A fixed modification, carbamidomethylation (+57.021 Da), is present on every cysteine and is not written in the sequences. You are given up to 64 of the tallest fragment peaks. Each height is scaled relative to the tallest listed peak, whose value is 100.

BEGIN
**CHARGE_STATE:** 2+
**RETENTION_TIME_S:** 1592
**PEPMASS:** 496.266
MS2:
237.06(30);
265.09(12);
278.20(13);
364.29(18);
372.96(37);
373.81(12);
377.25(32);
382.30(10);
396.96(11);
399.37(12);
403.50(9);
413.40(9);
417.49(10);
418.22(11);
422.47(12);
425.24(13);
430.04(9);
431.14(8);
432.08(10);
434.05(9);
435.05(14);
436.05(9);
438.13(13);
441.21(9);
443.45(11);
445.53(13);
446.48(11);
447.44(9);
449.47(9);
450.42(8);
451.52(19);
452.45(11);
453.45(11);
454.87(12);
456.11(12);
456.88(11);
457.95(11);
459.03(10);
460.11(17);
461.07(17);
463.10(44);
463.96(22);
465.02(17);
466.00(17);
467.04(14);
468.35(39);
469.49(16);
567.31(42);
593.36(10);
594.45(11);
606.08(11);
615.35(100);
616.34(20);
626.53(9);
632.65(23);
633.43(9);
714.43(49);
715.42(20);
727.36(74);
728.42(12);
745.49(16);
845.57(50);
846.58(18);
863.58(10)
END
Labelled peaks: 278.20 y2 +MK | 377.25 y3 +V | 593.36 y5 +TD | 399.37 b3 +RIE | 615.35 b5 +TD | 714.43 b6 +V | 845.57 b7 +M | 382.30 b3-NH3 | 616.34 b5 iso1 | 715.42 b6 iso1 | 846.58 b7 iso1
Top candidate: RIETDVMK, probability 0.95
PTMs: none
Chemical formula: C41H74N12O14S
Theoretical neutral mass: 990.5168 Da
Explained intensity: 28%
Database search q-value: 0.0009
Protein: Ubiquitin-conjugating enzyme E2-24 kDa (UBC8, P28263)
Position in protein: 7-14
Precursor neutral mass: 990.517 Da

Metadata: Species of origin: Saccharomyces cerevisiae. Recorded for this sample: material: cells; treatment: DSSO crosslinking 2.5 mM; extract: GFP-Trap pull-down. The protease used was trypsin. Run on LTQ Orbitrap Velos, fragmented with CID. Fragment m/z values are accurate only to about 0.5.